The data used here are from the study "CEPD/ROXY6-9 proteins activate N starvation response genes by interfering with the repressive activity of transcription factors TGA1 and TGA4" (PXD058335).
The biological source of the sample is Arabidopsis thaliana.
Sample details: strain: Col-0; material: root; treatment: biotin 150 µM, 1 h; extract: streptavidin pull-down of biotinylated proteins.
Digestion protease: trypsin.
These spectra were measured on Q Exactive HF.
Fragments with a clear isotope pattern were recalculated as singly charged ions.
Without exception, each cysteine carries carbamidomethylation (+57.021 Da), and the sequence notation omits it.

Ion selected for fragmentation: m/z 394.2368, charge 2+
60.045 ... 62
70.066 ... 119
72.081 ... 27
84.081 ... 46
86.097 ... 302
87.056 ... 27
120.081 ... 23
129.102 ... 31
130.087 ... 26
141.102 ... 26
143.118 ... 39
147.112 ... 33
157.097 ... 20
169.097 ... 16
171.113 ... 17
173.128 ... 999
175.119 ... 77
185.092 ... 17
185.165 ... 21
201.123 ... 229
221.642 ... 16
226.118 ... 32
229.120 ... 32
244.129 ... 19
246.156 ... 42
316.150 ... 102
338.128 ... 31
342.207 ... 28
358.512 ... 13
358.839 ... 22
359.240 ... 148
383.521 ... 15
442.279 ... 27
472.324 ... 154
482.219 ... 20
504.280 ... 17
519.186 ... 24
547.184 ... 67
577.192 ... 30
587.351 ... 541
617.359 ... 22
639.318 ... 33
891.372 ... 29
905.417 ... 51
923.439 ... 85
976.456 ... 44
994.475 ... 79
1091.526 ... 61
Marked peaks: 175.119 y1; 246.156 y2; 359.240 y3; 472.324 y4; 587.351 y5; 201.123 b2; 316.150 b3; 60.045 a1; 173.128 a2; 229.120 int(LD); 86.097 imm(L/I)
Proposed peptides:
  SLDILAR [50%]
  SLDLLAR [50%]
The I/L forms fit the peaks equally well.
Neutral mass: 786.459 Da